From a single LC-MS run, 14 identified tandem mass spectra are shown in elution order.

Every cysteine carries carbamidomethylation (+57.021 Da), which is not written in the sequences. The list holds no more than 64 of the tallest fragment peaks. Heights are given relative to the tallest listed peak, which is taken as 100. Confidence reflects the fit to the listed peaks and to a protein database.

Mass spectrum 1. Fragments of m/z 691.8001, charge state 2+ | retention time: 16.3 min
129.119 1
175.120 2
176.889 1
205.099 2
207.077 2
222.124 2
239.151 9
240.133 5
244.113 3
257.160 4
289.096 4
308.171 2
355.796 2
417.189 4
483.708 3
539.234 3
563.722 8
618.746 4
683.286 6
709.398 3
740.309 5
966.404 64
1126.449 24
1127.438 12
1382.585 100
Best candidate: KQCPENSGCFR (99%)
Peak annotations:
175.120,y1
239.151,b2-18
240.133,b2-17
257.160,b2
289.096,int(QC)
417.189,b3
483.708,y8^2
539.234,y4
563.722,y9^2
618.746,y10-18^2
683.286,p-17^2
740.309,y6
966.404,y8
1126.449,y9
1382.585,p

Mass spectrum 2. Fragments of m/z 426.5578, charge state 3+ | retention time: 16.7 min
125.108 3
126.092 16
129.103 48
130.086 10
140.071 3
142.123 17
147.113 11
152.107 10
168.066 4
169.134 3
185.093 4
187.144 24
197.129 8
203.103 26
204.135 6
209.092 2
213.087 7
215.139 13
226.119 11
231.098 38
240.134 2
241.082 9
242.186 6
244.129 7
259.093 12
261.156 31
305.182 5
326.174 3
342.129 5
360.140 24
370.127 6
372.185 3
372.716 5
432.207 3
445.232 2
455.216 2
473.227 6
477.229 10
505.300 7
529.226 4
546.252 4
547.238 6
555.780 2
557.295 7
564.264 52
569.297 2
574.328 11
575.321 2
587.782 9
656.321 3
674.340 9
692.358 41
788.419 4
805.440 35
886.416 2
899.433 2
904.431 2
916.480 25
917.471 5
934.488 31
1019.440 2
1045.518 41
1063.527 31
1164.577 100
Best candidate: LTEEIKSSENK (99%)
Peak annotations:
129.103,y1-18
130.086,y1-17
147.113,y1
187.144,a2
197.129,b2-18
203.103,int(TE-28)
213.087,int(TE-18)
215.139,b2
231.098,int(TE)
241.082,int(EE-18)
242.186,int(IK)
244.129,y2-17
259.093,int(EE)
261.156,y2
326.174,b3-18
342.129,int(TEE-18)
360.140,int(TEE)
372.185,y3-18
432.207,int(KSSE)
445.232,a4
455.216,b4-18
473.227,b4
477.229,y4
546.252,y5-18
547.238,y5-17
564.264,y5
674.340,y6-18
692.358,y6
788.419,y7-17
805.440,y7
916.480,y8-18
934.488,y8
1045.518,y9-18
1063.527,y9
1164.577,y10

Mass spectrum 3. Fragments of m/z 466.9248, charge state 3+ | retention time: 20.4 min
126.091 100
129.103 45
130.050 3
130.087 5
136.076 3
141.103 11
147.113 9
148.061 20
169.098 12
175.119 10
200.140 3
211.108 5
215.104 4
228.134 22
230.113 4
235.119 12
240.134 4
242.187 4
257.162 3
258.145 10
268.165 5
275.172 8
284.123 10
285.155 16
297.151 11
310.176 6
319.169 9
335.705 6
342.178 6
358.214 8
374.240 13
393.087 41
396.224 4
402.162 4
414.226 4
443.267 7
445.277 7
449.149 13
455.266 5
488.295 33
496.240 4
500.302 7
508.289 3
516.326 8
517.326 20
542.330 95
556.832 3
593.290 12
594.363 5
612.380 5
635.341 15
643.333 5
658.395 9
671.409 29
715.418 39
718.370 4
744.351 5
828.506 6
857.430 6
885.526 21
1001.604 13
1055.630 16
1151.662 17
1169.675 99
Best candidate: IKTQGDVDPAVQK (99%)
Peak annotations:
129.103,y1-18
130.087,y1-17
147.113,y1
242.187,b2
257.162,y2-18
258.145,y2-17
275.172,y2
374.240,y3
445.277,y4
542.330,y5
857.430,b8

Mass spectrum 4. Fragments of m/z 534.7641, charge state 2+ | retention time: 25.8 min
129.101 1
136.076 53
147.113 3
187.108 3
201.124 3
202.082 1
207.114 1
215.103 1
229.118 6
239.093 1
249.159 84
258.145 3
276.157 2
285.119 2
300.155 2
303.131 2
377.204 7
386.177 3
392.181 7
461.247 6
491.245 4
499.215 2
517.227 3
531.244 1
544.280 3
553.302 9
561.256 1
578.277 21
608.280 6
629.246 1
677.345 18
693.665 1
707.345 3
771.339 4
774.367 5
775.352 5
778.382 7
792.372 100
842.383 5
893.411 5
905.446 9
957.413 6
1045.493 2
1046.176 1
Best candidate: YIDVSNTEK (99%)
Peak annotations:
129.101,y1-18
136.076,imm Y
147.113,y1
187.108,int(VS)
202.082,int(SN)
215.103,int(DV)
249.159,a2
258.145,y2-18
276.157,y2
285.119,int(SNT-18)
303.131,int(SNT)
377.204,y3
392.181,b3
491.245,b4
561.256,y5-17
578.277,b5
677.345,y6
774.367,y7-18
775.352,b7-18
792.372,y7
905.446,y8
Apparently also in the isolation window: IDAYM[Oxidation]AQSR [z=2] - b2 229.118, b3 300.155, y4 461.247, y5 608.280, y7 842.383, y8 957.413

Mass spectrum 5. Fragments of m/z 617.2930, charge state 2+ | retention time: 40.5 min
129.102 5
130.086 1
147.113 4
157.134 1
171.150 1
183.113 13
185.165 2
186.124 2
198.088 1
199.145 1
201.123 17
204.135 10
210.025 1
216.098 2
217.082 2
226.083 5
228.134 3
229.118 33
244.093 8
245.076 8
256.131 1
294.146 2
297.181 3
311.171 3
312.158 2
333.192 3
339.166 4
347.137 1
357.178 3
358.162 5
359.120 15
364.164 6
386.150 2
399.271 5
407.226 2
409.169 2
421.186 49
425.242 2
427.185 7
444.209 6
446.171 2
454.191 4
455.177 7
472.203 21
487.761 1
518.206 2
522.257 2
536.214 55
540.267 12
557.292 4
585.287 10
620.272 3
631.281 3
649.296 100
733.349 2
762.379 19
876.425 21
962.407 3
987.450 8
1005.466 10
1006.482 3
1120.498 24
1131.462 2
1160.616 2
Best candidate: IDENIIDGCGK (99%)
Peak annotations:
129.102,y1-18
130.086,y1-17
147.113,y1
186.124,y2-18
201.123,a2
204.135,y2
216.098,int(EN-28)
217.082,int(DE-28)
226.083,int(EN-18)
228.134,int(NI)
229.118,b2
244.093,int(EN)
245.076,int(DE)
339.166,int(ENI-18)
347.137,y3-17
357.178,int(ENI)
358.162,b3
359.120,int(DEN)
364.164,y3
421.186,y4
444.209,a4
446.171,int(IDGC)
454.191,b4-18
455.177,b4-17
472.203,b4
518.206,y5-18
536.214,y5
557.292,a5
585.287,b5
631.281,y6-18
649.296,y6
762.379,y7
876.425,y8
987.450,y9-18
1005.466,y9
1120.498,y10

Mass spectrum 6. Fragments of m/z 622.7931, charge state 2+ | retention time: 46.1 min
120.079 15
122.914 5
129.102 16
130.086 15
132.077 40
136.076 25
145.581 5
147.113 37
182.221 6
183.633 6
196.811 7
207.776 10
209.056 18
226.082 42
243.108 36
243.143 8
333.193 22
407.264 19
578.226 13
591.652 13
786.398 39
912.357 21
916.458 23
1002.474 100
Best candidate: NQSEYSEFLK (90%)
Peak annotations:
120.079,imm F
129.102,y1-18
130.086,y1-17
136.076,imm Y
147.113,y1
226.082,b2-17
243.108,b2
407.264,y3
786.398,y6
1002.474,y8

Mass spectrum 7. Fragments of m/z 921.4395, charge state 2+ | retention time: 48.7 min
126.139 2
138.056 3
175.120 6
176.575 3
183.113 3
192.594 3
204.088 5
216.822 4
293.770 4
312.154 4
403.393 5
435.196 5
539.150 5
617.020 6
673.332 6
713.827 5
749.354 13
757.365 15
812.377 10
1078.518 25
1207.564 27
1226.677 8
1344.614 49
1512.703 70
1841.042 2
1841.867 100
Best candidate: LSEPAHEESIYFTYR (90%)
Peak annotations:
175.120,y1
183.113,b2-18
312.154,b3-18
435.196,int(EPAH)
749.354,y5
812.377,y13-18^2
1078.518,y8
1207.564,y9
1344.614,y10
1512.703,y12
1841.867,p

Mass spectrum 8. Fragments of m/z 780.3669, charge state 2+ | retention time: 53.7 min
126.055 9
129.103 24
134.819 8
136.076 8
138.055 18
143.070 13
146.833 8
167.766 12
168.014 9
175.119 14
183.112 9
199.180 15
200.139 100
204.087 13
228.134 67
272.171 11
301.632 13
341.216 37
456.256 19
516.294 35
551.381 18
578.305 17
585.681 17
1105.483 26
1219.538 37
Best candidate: NLINEEDSEPFPR (98%)
Peak annotations:
175.119,y1
200.139,a2
228.134,b2
272.171,y2
341.216,b3
516.294,y4
1105.483,y9
1219.538,y10

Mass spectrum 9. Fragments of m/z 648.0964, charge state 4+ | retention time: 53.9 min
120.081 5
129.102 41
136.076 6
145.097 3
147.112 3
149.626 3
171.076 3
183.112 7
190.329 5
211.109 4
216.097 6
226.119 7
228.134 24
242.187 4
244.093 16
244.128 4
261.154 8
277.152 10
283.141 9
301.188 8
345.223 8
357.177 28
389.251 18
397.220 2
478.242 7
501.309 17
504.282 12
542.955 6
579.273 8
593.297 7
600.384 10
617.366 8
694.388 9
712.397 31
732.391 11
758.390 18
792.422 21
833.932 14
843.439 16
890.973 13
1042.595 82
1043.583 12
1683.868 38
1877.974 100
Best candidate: INEIKNPPPANSGNTPNTLLDKNK (99%)
Peak annotations:
129.102,y1-18
147.112,y1
211.109,b2-17
216.097,int(NT)
228.134,b2
242.187,int(IK)
244.093,int(NE)
244.128,y2-17
261.154,y2
283.141,int(PAN)
357.177,b3
389.251,y3
504.282,y4
617.366,y5
694.388,b6-18
712.397,b6
758.390,y14^2
792.422,b7-17
833.932,y16-17^2
890.973,y17^2
1042.595,y9
1683.868,y16
1877.974,y18

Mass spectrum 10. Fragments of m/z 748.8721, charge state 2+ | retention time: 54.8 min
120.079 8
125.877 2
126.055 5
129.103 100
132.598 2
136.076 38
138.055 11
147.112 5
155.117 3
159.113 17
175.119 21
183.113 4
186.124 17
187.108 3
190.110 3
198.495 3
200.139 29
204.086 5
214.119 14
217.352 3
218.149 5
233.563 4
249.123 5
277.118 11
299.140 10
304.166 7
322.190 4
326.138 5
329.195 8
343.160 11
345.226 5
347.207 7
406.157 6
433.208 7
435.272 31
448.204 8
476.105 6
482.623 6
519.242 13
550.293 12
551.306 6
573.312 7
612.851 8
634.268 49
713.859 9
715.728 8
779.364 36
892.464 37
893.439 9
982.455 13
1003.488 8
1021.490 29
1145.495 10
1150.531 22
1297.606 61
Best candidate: AKFEELNDDLFR (99%)
Peak annotations:
120.079,imm F
175.119,y1
183.113,b2-17
200.139,b2
249.123,int(FE-28)
277.118,int(FE)
322.190,y2
329.195,b3-18
343.160,int(LND)
347.207,b3
406.157,int(FEE)
435.272,y3
519.242,int(FEEL)
550.293,y4
779.364,y6
892.464,y7
1003.488,y8-18
1021.490,y8
1150.531,y9
1297.606,y10

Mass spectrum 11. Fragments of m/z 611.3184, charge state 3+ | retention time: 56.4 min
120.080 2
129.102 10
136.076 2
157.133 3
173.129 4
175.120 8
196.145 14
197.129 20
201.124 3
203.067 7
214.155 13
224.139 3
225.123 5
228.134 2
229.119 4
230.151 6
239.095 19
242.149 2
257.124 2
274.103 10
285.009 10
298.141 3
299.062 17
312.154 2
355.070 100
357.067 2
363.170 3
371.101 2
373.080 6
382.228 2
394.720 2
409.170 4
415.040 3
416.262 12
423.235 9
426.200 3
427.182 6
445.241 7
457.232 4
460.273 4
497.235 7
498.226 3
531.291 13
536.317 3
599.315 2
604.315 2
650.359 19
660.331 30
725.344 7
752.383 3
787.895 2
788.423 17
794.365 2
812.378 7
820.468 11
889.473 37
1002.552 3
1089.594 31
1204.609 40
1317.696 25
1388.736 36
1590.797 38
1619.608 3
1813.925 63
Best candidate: QLSDAIDSITKEDIQR (99%)
Peak annotations:
173.129,int(LS-28)
175.120,y1
201.124,int(LS)
203.067,int(SD)
214.155,a2
224.139,b2-18
225.123,b2-17
229.119,int(ID)
230.151,int(TK)
242.149,b2
274.103,int(SDA)
312.154,b3-17
394.720,y6^2
416.262,y3
426.200,b4-18
427.182,b4-17
445.241,y7^2
497.235,b5-18
498.226,b5-17
531.291,y4
650.359,y11-18^2
660.331,y5
725.344,b7-18
752.383,y13^2
788.423,y6
812.378,b8-18
889.473,y7
1002.552,y8
1089.594,y9
1204.609,y10
1317.696,y11
1388.736,y12
1590.797,y14

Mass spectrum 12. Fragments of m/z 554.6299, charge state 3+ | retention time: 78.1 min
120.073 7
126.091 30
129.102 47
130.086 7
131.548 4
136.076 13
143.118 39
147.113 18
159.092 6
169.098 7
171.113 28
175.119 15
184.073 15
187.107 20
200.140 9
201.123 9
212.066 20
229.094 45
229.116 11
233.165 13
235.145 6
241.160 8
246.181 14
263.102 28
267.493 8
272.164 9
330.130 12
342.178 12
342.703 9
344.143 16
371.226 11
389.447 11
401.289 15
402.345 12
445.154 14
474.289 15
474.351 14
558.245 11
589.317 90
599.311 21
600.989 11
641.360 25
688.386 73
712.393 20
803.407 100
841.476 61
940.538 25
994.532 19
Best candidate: NNIKEIFDVDDLVK (99%)
Peak annotations:
129.102,y1-18
130.086,y1-17
147.113,y1
201.123,int(DL-28)
212.066,b2-17
229.094,b2
229.116,int(DL)
246.181,y2
263.102,int(FD)
330.130,int(DVD)
342.178,b3
344.143,int(DDL)
371.226,int(IKE)
445.154,int(DVDD)
474.289,y4
589.317,y5
599.311,b5
688.386,y6
712.393,b6
803.407,y7

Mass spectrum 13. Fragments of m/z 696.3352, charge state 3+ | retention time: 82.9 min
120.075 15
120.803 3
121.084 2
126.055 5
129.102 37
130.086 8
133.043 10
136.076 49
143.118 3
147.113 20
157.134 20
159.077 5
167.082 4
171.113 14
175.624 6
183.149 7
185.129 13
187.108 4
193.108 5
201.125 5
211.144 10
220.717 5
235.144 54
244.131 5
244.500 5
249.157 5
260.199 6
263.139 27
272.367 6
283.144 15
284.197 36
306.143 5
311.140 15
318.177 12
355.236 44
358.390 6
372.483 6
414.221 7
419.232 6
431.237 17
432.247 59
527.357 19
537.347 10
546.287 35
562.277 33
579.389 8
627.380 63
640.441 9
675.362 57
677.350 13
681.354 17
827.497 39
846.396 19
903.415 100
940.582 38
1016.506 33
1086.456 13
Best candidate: YVAAYLMCVLGGNENPSTK (90%)
Peak annotations:
129.102,y1-18
130.086,y1-17
133.043,imm C(cam)
136.076,imm Y
147.113,y1
235.144,a2
263.139,b2
306.143,int(AAY)
432.247,y4
546.287,y5
681.354,b6
846.396,y8
903.415,y9
1016.506,y10

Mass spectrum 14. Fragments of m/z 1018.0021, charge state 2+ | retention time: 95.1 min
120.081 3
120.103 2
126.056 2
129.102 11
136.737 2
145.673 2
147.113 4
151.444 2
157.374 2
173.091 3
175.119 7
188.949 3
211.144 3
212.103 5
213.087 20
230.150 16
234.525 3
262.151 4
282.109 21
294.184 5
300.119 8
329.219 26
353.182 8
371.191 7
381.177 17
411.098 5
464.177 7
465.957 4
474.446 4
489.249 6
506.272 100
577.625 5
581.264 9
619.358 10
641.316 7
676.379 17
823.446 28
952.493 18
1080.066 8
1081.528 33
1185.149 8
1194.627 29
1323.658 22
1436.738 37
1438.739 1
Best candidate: EAPDSVLELEEFGLPFSR (99%)
Peak annotations:
120.081,imm F
173.091,a2
175.119,y1
211.144,int(LP)
213.087,int(PD)
262.151,y2
282.109,int(PDS-18)
300.119,int(PDS)
489.249,y4-17
506.272,y4
581.264,b6-18
619.358,y5
641.316,int(PDSVLE)
676.379,y6
823.446,y7
952.493,y8
1081.528,y9
1194.627,y10
1323.658,y11
1436.738,y12

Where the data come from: The sample comes from Plasmodium falciparum 3D7. Peptides were produced with trypsin as the protease. Acquired on Q Exactive.